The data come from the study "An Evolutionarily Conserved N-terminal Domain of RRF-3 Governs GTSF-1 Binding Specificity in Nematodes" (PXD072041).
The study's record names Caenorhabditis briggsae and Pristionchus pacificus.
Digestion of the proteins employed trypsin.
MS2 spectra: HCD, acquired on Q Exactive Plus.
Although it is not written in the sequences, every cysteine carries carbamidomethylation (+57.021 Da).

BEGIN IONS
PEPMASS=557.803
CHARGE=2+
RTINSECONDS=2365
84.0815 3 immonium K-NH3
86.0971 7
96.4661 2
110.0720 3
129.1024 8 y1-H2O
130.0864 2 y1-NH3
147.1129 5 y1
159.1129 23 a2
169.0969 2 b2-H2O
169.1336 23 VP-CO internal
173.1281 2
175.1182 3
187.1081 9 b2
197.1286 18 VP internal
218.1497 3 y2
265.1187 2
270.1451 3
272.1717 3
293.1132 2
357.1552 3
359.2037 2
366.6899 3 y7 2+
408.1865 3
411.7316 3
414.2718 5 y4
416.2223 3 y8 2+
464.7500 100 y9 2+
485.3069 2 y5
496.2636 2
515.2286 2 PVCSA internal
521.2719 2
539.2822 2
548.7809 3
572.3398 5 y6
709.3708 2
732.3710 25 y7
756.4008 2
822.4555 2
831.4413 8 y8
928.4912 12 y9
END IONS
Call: SVPVCSAPVAK
Posterior probability: 0.99
PTMs: only the fixed ones
Explained intensity: 83%
Order not fixed by the main ion series: S1-V2, P8-V9